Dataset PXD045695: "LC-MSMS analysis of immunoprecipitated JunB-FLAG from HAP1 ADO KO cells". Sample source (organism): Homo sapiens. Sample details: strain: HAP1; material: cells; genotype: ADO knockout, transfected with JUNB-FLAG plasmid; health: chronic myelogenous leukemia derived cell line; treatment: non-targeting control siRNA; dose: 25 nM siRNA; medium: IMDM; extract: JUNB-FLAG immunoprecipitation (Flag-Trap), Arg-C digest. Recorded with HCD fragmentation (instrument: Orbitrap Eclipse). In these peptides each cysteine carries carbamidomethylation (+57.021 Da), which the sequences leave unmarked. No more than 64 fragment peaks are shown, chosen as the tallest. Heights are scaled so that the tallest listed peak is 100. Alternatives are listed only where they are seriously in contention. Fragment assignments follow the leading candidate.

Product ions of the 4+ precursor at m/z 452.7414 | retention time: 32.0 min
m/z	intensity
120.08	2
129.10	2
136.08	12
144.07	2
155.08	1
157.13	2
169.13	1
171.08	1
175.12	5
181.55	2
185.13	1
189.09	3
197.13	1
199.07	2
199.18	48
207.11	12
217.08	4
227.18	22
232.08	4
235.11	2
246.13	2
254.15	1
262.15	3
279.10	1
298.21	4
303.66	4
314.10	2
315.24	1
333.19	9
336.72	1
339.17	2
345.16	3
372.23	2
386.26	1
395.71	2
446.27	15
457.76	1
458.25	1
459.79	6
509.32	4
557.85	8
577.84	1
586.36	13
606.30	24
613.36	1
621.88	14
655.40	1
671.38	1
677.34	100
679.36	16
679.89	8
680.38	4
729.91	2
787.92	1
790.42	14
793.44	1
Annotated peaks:
mz,ion
120.08,Imm-F
136.08,Imm-Y
175.12,y1
207.11,a2
235.11,b2
254.15,GPV internal
336.72,y5++
372.23,y9+++
459.79,y7++
509.32,y8++
557.85,y9++
577.84,y10-NH3++
586.36,y10++
613.36,y11-NH3++
621.88,y11++
655.40,y5-NH3
729.91,y13++
Sequence: AYDTDAGPVFVKVNRR
Probability: 99%
Theoretical neutral mass: 1806.9377 Da
Error: -0.7 ppm
Explained intensity: 22%
Bond coverage: 9 of 15
Protein: Fructosamine-3-kinase (FN3K, Q9H479)
Species: Homo sapiens
Order not fixed by the main ion series: A1-Y2, T4-D5, F10-V11, K12-R15